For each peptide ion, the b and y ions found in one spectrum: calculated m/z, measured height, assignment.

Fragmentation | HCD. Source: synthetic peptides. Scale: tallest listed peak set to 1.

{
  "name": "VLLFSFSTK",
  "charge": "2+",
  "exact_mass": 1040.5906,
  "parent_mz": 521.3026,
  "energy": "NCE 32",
  "peaks": [
  {"mz": 147.113, "intensity": 0.030, "ion": "y_1"},
  {"mz": 213.160, "intensity": 0.483, "ion": "b_2"},
  {"mz": 248.160, "intensity": 0.047, "ion": "y_2"},
  {"mz": 326.244, "intensity": 0.066, "ion": "b_3"},
  {"mz": 335.193, "intensity": 0.128, "ion": "y_3"},
  {"mz": 415.226, "intensity": 0.015, "ion": "y_7^2+"},
  {"mz": 482.261, "intensity": 0.072, "ion": "y_4"},
  {"mz": 569.293, "intensity": 0.271, "ion": "y_5"},
  {"mz": 716.361, "intensity": 0.513, "ion": "y_6"},
  {"mz": 829.445, "intensity": 1.000, "ion": "y_7"},
  {"mz": 942.529, "intensity": 0.195, "ion": "y_8"}
]
}

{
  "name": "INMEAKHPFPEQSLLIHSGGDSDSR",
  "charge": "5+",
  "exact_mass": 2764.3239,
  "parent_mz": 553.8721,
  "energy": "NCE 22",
  "peaks": [
  {"mz": 228.134, "intensity": 0.064, "ion": "b_2"},
  {"mz": 232.609, "intensity": 0.025, "ion": "y_4^2+"},
  {"mz": 262.151, "intensity": 0.173, "ion": "y_2"},
  {"mz": 356.848, "intensity": 0.006, "ion": "b_9^3+"},
  {"mz": 359.175, "intensity": 0.012, "ion": "b_3"},
  {"mz": 377.178, "intensity": 0.038, "ion": "y_3"},
  {"mz": 381.851, "intensity": 0.032, "ion": "y_11^3+"},
  {"mz": 389.199, "intensity": 0.006, "ion": "b_10^3+"},
  {"mz": 390.660, "intensity": 0.011, "ion": "y_8^2+"},
  {"mz": 412.708, "intensity": 0.005, "ion": "b_7^2+"},
  {"mz": 419.546, "intensity": 0.058, "ion": "y_12^3+"},
  {"mz": 432.213, "intensity": 0.059, "ion": "b_11^3+"},
  {"mz": 448.557, "intensity": 0.033, "ion": "y_13^3+"},
  {"mz": 459.189, "intensity": 0.158, "ion": "y_9^2+"},
  {"mz": 461.234, "intensity": 0.006, "ion": "b_8^2+"},
  {"mz": 464.210, "intensity": 0.044, "ion": "y_4"},
  {"mz": 474.899, "intensity": 0.161, "ion": "b_12^3+"},
  {"mz": 488.217, "intensity": 0.012, "ion": "b_4"},
  {"mz": 491.243, "intensity": 0.034, "ion": "y_14^3+"},
  {"mz": 503.910, "intensity": 0.089, "ion": "b_13^3+"},
  {"mz": 515.731, "intensity": 0.257, "ion": "y_10^2+"},
  {"mz": 534.257, "intensity": 0.014, "ion": "y_15^3+"},
  {"mz": 534.768, "intensity": 0.115, "ion": "b_9^2+"},
  {"mz": 566.608, "intensity": 0.050, "ion": "y_16^3+"},
  {"mz": 572.273, "intensity": 1.000, "ion": "y_11^2+"},
  {"mz": 583.295, "intensity": 0.009, "ion": "b_10^2+"},
  {"mz": 628.815, "intensity": 0.320, "ion": "y_12^2+"},
  {"mz": 647.816, "intensity": 0.320, "ion": "b_11^2+"},
  {"mz": 662.680, "intensity": 0.009, "ion": "b_17^3+"},
  {"mz": 672.331, "intensity": 0.539, "ion": "y_13^2+"},
  {"mz": 693.280, "intensity": 0.025, "ion": "y_7"},
  {"mz": 711.845, "intensity": 0.159, "ion": "b_12^2+"},
  {"mz": 736.360, "intensity": 0.035, "ion": "y_14^2+"},
  {"mz": 736.366, "intensity": 0.035, "ion": "y_20^3+"},
  {"mz": 755.361, "intensity": 0.262, "ion": "b_13^2+"},
  {"mz": 768.048, "intensity": 0.037, "ion": "b_21^3+"},
  {"mz": 780.312, "intensity": 0.061, "ion": "y_8"},
  {"mz": 811.903, "intensity": 0.056, "ion": "b_14^2+"},
  {"mz": 849.408, "intensity": 0.008, "ion": "y_16^2+"},
  {"mz": 917.371, "intensity": 0.027, "ion": "y_9"},
  {"mz": 1068.530, "intensity": 0.017, "ion": "b_9"}
]
}

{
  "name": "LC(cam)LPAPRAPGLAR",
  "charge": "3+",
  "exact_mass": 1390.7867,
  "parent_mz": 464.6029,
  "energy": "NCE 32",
  "peaks": [
  {"mz": 175.119, "intensity": 0.176, "ion": "y_1"},
  {"mz": 274.122, "intensity": 0.198, "ion": "b_2"},
  {"mz": 416.262, "intensity": 0.014, "ion": "y_4"},
  {"mz": 419.256, "intensity": 0.059, "ion": "y_8^2+"},
  {"mz": 440.247, "intensity": 0.016, "ion": "b_8^2+"},
  {"mz": 454.775, "intensity": 0.041, "ion": "y_9^2+"},
  {"mz": 503.301, "intensity": 1.000, "ion": "y_10^2+"},
  {"mz": 513.314, "intensity": 0.027, "ion": "y_5"},
  {"mz": 517.284, "intensity": 0.030, "ion": "b_10^2+"},
  {"mz": 559.843, "intensity": 0.607, "ion": "y_11^2+"},
  {"mz": 584.352, "intensity": 0.031, "ion": "y_6"},
  {"mz": 639.859, "intensity": 0.408, "ion": "y_12^2+"},
  {"mz": 652.349, "intensity": 0.011, "ion": "b_6"}
]
}

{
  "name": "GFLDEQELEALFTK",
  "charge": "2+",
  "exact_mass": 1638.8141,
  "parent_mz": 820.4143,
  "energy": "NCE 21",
  "peaks": [
  {"mz": 147.113, "intensity": 0.164, "ion": "y_1"},
  {"mz": 248.160, "intensity": 0.492, "ion": "y_2"},
  {"mz": 318.181, "intensity": 0.480, "ion": "b_3"},
  {"mz": 395.229, "intensity": 1.000, "ion": "y_3"},
  {"mz": 433.208, "intensity": 0.433, "ion": "b_4"},
  {"mz": 508.313, "intensity": 0.514, "ion": "y_4"},
  {"mz": 562.251, "intensity": 0.452, "ion": "b_5"},
  {"mz": 579.350, "intensity": 0.658, "ion": "y_5"},
  {"mz": 708.393, "intensity": 0.497, "ion": "y_6"},
  {"mz": 718.369, "intensity": 0.885, "ion": "y_12^2+"},
  {"mz": 819.352, "intensity": 0.285, "ion": "b_7"},
  {"mz": 821.477, "intensity": 0.486, "ion": "y_7"},
  {"mz": 950.519, "intensity": 0.579, "ion": "y_8"},
  {"mz": 1078.578, "intensity": 0.741, "ion": "y_9"},
  {"mz": 1132.516, "intensity": 0.318, "ion": "b_10"},
  {"mz": 1207.620, "intensity": 0.439, "ion": "y_10"},
  {"mz": 1245.600, "intensity": 0.461, "ion": "b_11"},
  {"mz": 1322.647, "intensity": 0.737, "ion": "y_11"}
]
}

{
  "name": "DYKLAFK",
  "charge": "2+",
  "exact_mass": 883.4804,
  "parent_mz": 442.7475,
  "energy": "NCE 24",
  "peaks": [
  {"mz": 147.113, "intensity": 0.156, "ion": "y_1"},
  {"mz": 279.098, "intensity": 0.058, "ion": "b_2"},
  {"mz": 294.181, "intensity": 0.083, "ion": "y_2"},
  {"mz": 303.702, "intensity": 0.059, "ion": "y_5^2+"},
  {"mz": 365.218, "intensity": 0.094, "ion": "y_3"},
  {"mz": 385.234, "intensity": 1.000, "ion": "y_6^2+"},
  {"mz": 407.193, "intensity": 0.019, "ion": "b_3"},
  {"mz": 478.302, "intensity": 0.305, "ion": "y_4"},
  {"mz": 520.277, "intensity": 0.047, "ion": "b_4"},
  {"mz": 591.314, "intensity": 0.076, "ion": "b_5"},
  {"mz": 606.397, "intensity": 0.376, "ion": "y_5"},
  {"mz": 738.382, "intensity": 0.064, "ion": "b_6"},
  {"mz": 769.461, "intensity": 0.018, "ion": "y_6"}
]
}

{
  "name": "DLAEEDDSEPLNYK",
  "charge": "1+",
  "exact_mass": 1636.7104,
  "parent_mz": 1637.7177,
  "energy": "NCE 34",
  "peaks": [
  {"mz": 147.113, "intensity": 0.017, "ion": "y_1"},
  {"mz": 229.118, "intensity": 0.036, "ion": "b_2"},
  {"mz": 300.155, "intensity": 0.066, "ion": "b_3"},
  {"mz": 310.176, "intensity": 0.056, "ion": "y_2"},
  {"mz": 424.219, "intensity": 0.165, "ion": "y_3"},
  {"mz": 429.198, "intensity": 0.060, "ion": "b_4"},
  {"mz": 537.303, "intensity": 0.030, "ion": "y_4"},
  {"mz": 558.241, "intensity": 0.035, "ion": "b_5"},
  {"mz": 634.356, "intensity": 1.000, "ion": "y_5"},
  {"mz": 763.398, "intensity": 0.044, "ion": "y_6"},
  {"mz": 788.294, "intensity": 0.040, "ion": "b_7"},
  {"mz": 850.430, "intensity": 0.128, "ion": "y_7"},
  {"mz": 875.326, "intensity": 0.046, "ion": "b_8"},
  {"mz": 965.457, "intensity": 0.058, "ion": "y_8"},
  {"mz": 1004.369, "intensity": 0.033, "ion": "b_9"},
  {"mz": 1080.484, "intensity": 0.035, "ion": "y_9"},
  {"mz": 1101.422, "intensity": 0.009, "ion": "b_10"},
  {"mz": 1209.527, "intensity": 0.012, "ion": "y_10"},
  {"mz": 1409.607, "intensity": 0.011, "ion": "y_12"}
]
}

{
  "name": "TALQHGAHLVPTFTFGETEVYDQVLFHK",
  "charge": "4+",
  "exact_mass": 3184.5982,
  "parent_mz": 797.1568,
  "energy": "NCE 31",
  "peaks": [
  {"mz": 147.113, "intensity": 0.071, "ion": "y_1"},
  {"mz": 173.092, "intensity": 0.137, "ion": "b_2"},
  {"mz": 284.172, "intensity": 0.393, "ion": "y_2"},
  {"mz": 408.709, "intensity": 0.918, "ion": "b_8^2+"},
  {"mz": 431.240, "intensity": 0.339, "ion": "y_3"},
  {"mz": 465.251, "intensity": 0.870, "ion": "b_9^2+"},
  {"mz": 514.785, "intensity": 0.321, "ion": "b_10^2+"},
  {"mz": 525.274, "intensity": 0.073, "ion": "y_8^2+"},
  {"mz": 544.324, "intensity": 0.330, "ion": "y_4"},
  {"mz": 551.294, "intensity": 0.043, "ion": "b_5"},
  {"mz": 574.809, "intensity": 0.065, "ion": "y_9^2+"},
  {"mz": 608.315, "intensity": 0.038, "ion": "b_6"},
  {"mz": 613.836, "intensity": 0.041, "ion": "b_12^2+"},
  {"mz": 643.393, "intensity": 0.057, "ion": "y_5"},
  {"mz": 679.352, "intensity": 0.209, "ion": "b_7"},
  {"mz": 687.370, "intensity": 0.070, "ion": "b_13^2+"},
  {"mz": 689.854, "intensity": 0.042, "ion": "y_11^2+"},
  {"mz": 720.021, "intensity": 0.056, "ion": "y_18^3+"},
  {"mz": 737.894, "intensity": 0.097, "ion": "b_14^2+"},
  {"mz": 771.451, "intensity": 0.226, "ion": "y_6"},
  {"mz": 782.886, "intensity": 0.040, "ion": "y_13^2+"},
  {"mz": 811.428, "intensity": 0.058, "ion": "b_15^2+"},
  {"mz": 816.411, "intensity": 0.451, "ion": "b_8"},
  {"mz": 839.939, "intensity": 0.121, "ion": "b_16^2+"},
  {"mz": 856.420, "intensity": 0.141, "ion": "y_14^2+"},
  {"mz": 886.478, "intensity": 0.455, "ion": "y_7"},
  {"mz": 904.460, "intensity": 0.175, "ion": "b_17^2+"},
  {"mz": 906.944, "intensity": 0.044, "ion": "y_15^2+"},
  {"mz": 929.495, "intensity": 0.475, "ion": "b_9"},
  {"mz": 954.984, "intensity": 0.047, "ion": "b_18^2+"},
  {"mz": 980.478, "intensity": 0.119, "ion": "y_16^2+"},
  {"mz": 1019.505, "intensity": 0.128, "ion": "b_19^2+"},
  {"mz": 1028.564, "intensity": 1.000, "ion": "b_10"},
  {"mz": 1049.542, "intensity": 0.707, "ion": "y_8"},
  {"mz": 1079.528, "intensity": 0.360, "ion": "y_18^2+"},
  {"mz": 1148.610, "intensity": 0.270, "ion": "y_9"},
  {"mz": 1277.652, "intensity": 0.165, "ion": "y_10"},
  {"mz": 1378.700, "intensity": 0.142, "ion": "y_11"},
  {"mz": 1564.764, "intensity": 0.179, "ion": "y_13"}
]
}

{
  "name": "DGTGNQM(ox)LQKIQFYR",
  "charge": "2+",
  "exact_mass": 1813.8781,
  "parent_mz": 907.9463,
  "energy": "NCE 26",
  "peaks": [
  {"mz": 175.119, "intensity": 0.246, "ion": "y_1"},
  {"mz": 274.103, "intensity": 0.022, "ion": "b_3"},
  {"mz": 338.182, "intensity": 0.203, "ion": "y_2"},
  {"mz": 445.168, "intensity": 0.032, "ion": "b_5"},
  {"mz": 485.251, "intensity": 0.278, "ion": "y_3"},
  {"mz": 573.226, "intensity": 0.113, "ion": "b_6"},
  {"mz": 613.309, "intensity": 0.675, "ion": "y_4"},
  {"mz": 685.866, "intensity": 0.097, "ion": "y_10^2+"},
  {"mz": 726.393, "intensity": 0.348, "ion": "y_5"},
  {"mz": 742.888, "intensity": 0.072, "ion": "y_11^2+"},
  {"mz": 771.398, "intensity": 0.212, "ion": "y_12^2+"},
  {"mz": 821.922, "intensity": 0.124, "ion": "y_13^2+"},
  {"mz": 850.433, "intensity": 1.000, "ion": "y_14^2+"},
  {"mz": 854.488, "intensity": 0.362, "ion": "y_6"},
  {"mz": 961.404, "intensity": 0.038, "ion": "b_9"},
  {"mz": 982.547, "intensity": 0.283, "ion": "y_7"},
  {"mz": 1089.499, "intensity": 0.033, "ion": "b_10"},
  {"mz": 1095.631, "intensity": 0.188, "ion": "y_8"},
  {"mz": 1202.583, "intensity": 0.112, "ion": "b_11"},
  {"mz": 1242.666, "intensity": 0.101, "ion": "y_9"}
]
}